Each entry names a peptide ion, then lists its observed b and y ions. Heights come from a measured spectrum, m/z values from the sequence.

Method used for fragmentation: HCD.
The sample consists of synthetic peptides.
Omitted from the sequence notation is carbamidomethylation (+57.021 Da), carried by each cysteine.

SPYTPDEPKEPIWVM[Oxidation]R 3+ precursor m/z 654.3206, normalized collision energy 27
{175.119, 7} y1 / {185.092, 24} b2 / {348.155, 10} b3 / {409.223, 11} y6++
{421.223, 10} y3 / {449.203, 19} b4 / {586.318, 18} y9++ / {607.302, 17} y4
{650.840, 4} y10++ / {708.353, 6} y11++ / {756.879, 100} y12++ / {790.325, 4} b7
{807.403, 50} y13++ / {817.439, 29} y6 / {888.935, 45} y14++ / {946.482, 5} y7
{1171.629, 4} y9

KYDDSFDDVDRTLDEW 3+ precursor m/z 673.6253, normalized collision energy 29
{205.097, 100} y1 / {292.166, 6} b2 / {334.140, 5} y2 / {407.193, 9} b3
{449.167, 3} y3 / {493.691, 1} b8++ / {522.219, 15} b4 / {609.251, 9} b5
{678.789, 10} b11++ / {729.313, 10} b12++ / {756.320, 8} b6 / {785.855, 23} b13++
{819.400, 4} y6 / {843.368, 79} b14++ / {871.347, 11} b7 / {907.889, 85} b15++
{934.427, 18} y7 / {986.374, 21} b8 / {1033.495, 3} y8 / {1085.442, 1} b9
{1148.522, 3} y9 / {1200.469, 1} b10

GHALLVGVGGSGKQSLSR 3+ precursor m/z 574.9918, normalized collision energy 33
{175.119, 9} y1 / {195.088, 100} b2 / {262.151, 6} y2 / {266.125, 64} b3
{359.714, 3} y6++ / {374.229, 1} b8++ / {375.235, 3} y3 / {379.209, 24} b4
{388.225, 4} y7++ / {431.741, 6} y8++ / {460.251, 8} y9++ / {462.267, 19} y4
{488.762, 37} y10++ / {492.293, 18} b5 / {538.296, 16} y11++ / {566.807, 48} y12++
{590.326, 31} y5 / {591.361, 14} b6 / {616.341, 50} y13++ / {648.383, 21} b7
{672.883, 25} y14++ / {718.421, 6} y6 / {729.425, 21} y15++ / {747.451, 5} b8
{764.944, 24} y16++ / {775.442, 17} y7 / {804.473, 1} b9 / {861.494, 1} b10
{862.474, 9} y8 / {919.496, 18} y9 / {976.517, 70} y10 / {1005.548, 1} b12
{1075.585, 8} y11 / {1132.607, 37} y12 / {1231.675, 11} y13 / {1344.759, 1} y14

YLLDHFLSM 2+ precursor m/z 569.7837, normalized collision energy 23
{150.058, 47} y1 / {237.090, 100} y2 / {277.155, 52} b2 / {350.174, 3} y3
{390.239, 3} b3 / {395.200, 2} b6++ / {431.710, 2} y7++ / {451.742, 4} b7++
{488.252, 1} y8++ / {495.258, 14} b8++ / {497.243, 2} y4 / {505.266, 2} b4
{634.302, 4} y5 / {642.325, 4} b5 / {749.329, 13} y6 / {789.393, 17} b6
{862.413, 96} y7 / {902.477, 97} b7 / {975.497, 11} y8 / {989.509, 48} b8

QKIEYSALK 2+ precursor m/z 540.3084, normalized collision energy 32
{147.113, 45} y1 / {257.161, 3} b2 / {260.197, 23} y2 / {331.234, 13} y3
{370.245, 8} b3 / {375.195, 1} b6++ / {412.232, 1} y7++ / {418.266, 25} y4
{467.256, 1} b8++ / {476.279, 13} y8++ / {499.287, 1} b4 / {581.329, 49} y5
{710.372, 72} y6 / {820.420, 2} b7 / {823.456, 100} y7 / {933.504, 4} b8
{951.551, 5} y8

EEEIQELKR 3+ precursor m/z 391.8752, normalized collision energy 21
{152.111, 1} y2++ / {175.119, 3} y1 / {208.653, 4} y3++ / {259.092, 3} b2
{273.174, 12} y4++ / {303.214, 4} y2 / {337.203, 84} y5++ / {388.135, 1} b3
{393.745, 84} y6++ / {416.298, 5} y3 / {458.267, 100} y7++ / {501.219, 1} b4
{522.788, 7} y8++ / {545.341, 11} y4 / {673.399, 9} y5 / {786.483, 1} y6

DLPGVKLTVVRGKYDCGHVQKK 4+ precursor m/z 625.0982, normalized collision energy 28
{147.113, 20} y1 / {229.118, 16} b2 / {275.208, 4} y2 / {320.200, 3} y5++
{428.727, 14} y7++ / {502.335, 3} y4 / {592.318, 4} y15+++ / {620.333, 14} b17+++
{630.012, 6} y16+++ / {666.019, 7} b18+++ / {672.711, 14} y17+++ / {705.733, 5} y18+++
{724.741, 17} y19+++ / {741.728, 4} b20+++ / {757.091, 100} y20+++ / {784.427, 14} b21+++
{821.470, 10} b15++ / {944.515, 8} y16++ / {1008.562, 5} y17++